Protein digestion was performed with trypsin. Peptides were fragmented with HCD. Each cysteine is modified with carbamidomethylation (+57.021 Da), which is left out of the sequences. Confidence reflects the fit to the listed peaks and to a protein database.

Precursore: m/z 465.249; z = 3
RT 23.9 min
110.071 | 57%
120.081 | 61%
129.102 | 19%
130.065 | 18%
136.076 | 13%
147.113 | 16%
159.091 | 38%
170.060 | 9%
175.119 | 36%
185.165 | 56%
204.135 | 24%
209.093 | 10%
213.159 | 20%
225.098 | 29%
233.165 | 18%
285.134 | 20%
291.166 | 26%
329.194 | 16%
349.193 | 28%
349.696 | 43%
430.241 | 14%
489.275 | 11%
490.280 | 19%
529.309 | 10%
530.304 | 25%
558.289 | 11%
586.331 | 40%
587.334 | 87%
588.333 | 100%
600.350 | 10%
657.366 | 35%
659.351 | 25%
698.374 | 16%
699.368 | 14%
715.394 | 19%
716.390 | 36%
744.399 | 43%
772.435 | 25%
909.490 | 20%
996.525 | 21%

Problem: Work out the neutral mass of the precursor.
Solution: It comes to 1392.725 Da, via (m/z − 1.00728) × 3.

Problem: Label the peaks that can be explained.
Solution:
m/z 175.119: y1 +R
m/z 530.304: y4 +NLQ
m/z 659.351: y5 +E
m/z 772.435: y6 +L
m/z 909.490: y7 +H
m/z 996.525: y8 +S
m/z 558.289: y9-18^2
m/z 233.165: a2
m/z 110.071: immonium H
m/z 120.081: immonium F

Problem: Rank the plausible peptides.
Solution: LFHSHLENLQR, probability 0.99